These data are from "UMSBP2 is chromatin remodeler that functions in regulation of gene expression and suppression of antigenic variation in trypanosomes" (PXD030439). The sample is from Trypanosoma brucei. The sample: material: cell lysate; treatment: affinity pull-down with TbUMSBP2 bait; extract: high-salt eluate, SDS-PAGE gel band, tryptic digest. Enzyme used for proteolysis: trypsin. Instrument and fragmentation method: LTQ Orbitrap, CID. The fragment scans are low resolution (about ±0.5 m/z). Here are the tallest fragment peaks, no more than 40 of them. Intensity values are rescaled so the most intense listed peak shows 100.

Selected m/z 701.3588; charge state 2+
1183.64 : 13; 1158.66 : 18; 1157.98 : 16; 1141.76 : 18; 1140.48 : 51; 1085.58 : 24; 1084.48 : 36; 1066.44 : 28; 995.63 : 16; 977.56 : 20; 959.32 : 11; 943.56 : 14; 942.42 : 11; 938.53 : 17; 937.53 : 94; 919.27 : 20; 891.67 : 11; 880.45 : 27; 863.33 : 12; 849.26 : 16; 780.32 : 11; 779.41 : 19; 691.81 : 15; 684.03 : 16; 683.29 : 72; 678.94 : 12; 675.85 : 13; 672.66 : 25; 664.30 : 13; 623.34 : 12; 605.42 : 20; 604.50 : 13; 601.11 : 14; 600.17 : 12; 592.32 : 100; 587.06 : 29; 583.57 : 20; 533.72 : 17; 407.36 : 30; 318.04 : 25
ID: FAVFGTGDSIYPK, probability 99%
Modified residues: none
Molecular formula: C67H96N14O19
Precursor mass error: +3.9 ppm
Bonds covered: 7 of 12
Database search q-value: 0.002
From protein: NADPH--cytochrome p450 reductase, putative (Tb04.29M18.580, Q583J8)
Position in protein: 95-107
Protein's organism: Trypanosoma brucei
Order not shown by the fragments: F1-A2, G7-I10, P12-K13
Labelled peaks: 318.04 b3, 407.36 y3, 592.32 y11^2+, 605.42 b6-18, 623.34 b6, 779.41 y7, 780.32 y7 isotope, 880.45 y8, 937.53 y9, 938.53 y9 isotope, 977.56 b10-18, 995.63 b10, 1084.48 y10, 1085.58 y10 isotope, 1140.48 b11-18, 1158.66 b11, 1183.64 y11